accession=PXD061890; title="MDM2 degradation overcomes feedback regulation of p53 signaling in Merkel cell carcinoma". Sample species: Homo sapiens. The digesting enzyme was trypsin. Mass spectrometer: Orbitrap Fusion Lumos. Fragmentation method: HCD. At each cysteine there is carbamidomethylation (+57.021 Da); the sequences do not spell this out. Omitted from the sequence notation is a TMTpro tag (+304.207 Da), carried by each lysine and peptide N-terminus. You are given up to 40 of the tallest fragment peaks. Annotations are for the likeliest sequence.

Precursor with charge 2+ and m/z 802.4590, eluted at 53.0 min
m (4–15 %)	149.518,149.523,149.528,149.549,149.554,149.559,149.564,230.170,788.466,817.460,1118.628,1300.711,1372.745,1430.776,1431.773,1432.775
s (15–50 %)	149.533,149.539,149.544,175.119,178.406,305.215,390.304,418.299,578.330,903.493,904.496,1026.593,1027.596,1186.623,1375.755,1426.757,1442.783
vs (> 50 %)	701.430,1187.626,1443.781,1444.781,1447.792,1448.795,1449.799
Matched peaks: 175.12 (y1+ +R), 701.43 (y6+), 1026.59 (y9+ +PID), 1186.62 (y10+ +C), 418.30 (b1+ +I), 578.33 (b2+ +C), 788.47 (b4+ +PI), 903.49 (b5+ +D), 390.30 (a1+), 305.22 (tag ion), 904.50 (b5+ isotope)
Proposed peptide: ICPIDITLAQR, probability 99%
Elemental formula: C64[13C]7H123N17[15N]2O20S
Error: -3.3 ppm
Intensity explained: 27%
Backbone bonds with an ion: 5 of 10